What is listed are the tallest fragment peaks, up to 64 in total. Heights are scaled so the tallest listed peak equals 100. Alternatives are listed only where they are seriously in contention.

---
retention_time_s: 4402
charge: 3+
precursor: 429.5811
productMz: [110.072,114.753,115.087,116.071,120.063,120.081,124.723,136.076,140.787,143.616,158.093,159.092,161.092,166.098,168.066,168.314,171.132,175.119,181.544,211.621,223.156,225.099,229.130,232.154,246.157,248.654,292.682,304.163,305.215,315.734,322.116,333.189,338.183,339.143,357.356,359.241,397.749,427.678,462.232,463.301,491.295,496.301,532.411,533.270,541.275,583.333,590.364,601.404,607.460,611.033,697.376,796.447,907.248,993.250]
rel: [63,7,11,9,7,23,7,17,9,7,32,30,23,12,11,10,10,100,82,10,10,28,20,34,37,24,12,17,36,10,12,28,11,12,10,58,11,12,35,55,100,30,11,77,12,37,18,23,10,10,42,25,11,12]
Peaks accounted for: y1 +R = 175.119; y2 +A = 246.157; y3 +L = 359.241; y4 +H = 496.301; y4(2+) = 248.654; y5 +S = 583.333; y6 +N = 697.376; y7 +V = 796.447; b1 +(tmtpro)-W = 491.295; b2 +V = 590.364; y1-17 = 158.093; y2-17 = 229.130; a1 = 463.301; internal SH = 225.099; internal SHL = 338.183; internal NSH = 339.143; Imm-H = 110.072; Imm-W = 159.092; cleaved tag = 305.215
Interpretation: (tmtpro)-WVNSHLAR
Estimated confidence: 99%
Mass error: -0.1 ppm
Bond coverage: 7 of 7
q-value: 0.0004
Neutral mass: 1285.721 Da
Order not shown by the fragments: none

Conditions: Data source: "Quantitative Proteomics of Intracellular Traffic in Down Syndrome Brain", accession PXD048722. Derived from Mus musculus. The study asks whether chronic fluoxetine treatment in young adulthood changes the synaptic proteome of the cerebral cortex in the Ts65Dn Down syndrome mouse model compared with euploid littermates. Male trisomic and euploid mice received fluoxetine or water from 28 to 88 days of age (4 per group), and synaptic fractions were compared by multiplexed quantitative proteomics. Sample conditions: strain: Ts65Dn x B6C3F1 offspring; material: cerebral cortex synaptic fraction; extract: Triton-insoluble synaptic fraction. The sample was digested using trypsin. Which instrument? Orbitrap Fusion.